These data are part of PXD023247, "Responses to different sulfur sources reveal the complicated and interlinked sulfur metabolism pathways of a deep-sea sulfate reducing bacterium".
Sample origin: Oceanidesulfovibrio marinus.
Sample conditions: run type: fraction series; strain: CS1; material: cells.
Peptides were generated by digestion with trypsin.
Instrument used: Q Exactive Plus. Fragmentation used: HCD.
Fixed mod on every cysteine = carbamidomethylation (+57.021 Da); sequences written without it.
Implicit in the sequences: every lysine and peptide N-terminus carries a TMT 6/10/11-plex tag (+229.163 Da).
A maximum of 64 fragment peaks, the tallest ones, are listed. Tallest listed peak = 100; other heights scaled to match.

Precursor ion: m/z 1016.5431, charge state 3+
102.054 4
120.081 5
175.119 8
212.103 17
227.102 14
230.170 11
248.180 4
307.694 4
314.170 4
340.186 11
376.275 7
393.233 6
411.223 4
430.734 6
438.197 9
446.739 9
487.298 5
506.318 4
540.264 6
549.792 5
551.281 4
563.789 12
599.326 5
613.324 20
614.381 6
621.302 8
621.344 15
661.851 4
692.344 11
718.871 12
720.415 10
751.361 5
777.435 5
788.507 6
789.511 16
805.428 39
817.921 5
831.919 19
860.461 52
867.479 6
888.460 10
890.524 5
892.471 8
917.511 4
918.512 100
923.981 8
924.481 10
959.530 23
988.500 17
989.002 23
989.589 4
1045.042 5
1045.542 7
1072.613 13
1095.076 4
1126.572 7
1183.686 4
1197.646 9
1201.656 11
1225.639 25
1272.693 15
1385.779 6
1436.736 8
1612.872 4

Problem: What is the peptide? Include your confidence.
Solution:
  RLDYDSFVPNPELAEIVPFEIAQR [0.99]

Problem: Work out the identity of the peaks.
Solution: {"860.461": "y7", "1225.639": "b8", "959.530": "y8", "989.002": "b15++ isotope", "613.324": "b8++", "831.919": "b12++", "212.103": "int PN", "988.500": "b15++", "1272.693": "y11", "227.102": "int PE", "1072.613": "y9", "563.789": "b7++", "718.871": "b10++", "1201.656": "y10", "340.186": "int PEL", "230.170": "tag ion", "924.481": "b14++ isotope", "888.460": "b13++", "1197.646": "a8", "446.739": "b5++", "438.197": "int PNPE", "1436.736": "b10", "923.981": "b14++", "175.119": "y1", "892.471": "b5", "1126.572": "b7", "1045.542": "b16++ isotope", "430.734": "y7++", "614.381": "b3", "1385.779": "y12", "540.264": "int PELAE", "487.298": "y4", "1045.042": "b16++", "120.081": "imm F", "307.694": "b3++", "551.281": "int PNPEL", "661.851": "b9++", "411.223": "int PELA", "314.170": "int ELA", "102.054": "imm E"}

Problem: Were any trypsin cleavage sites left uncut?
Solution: The sequence shows 1: after R1.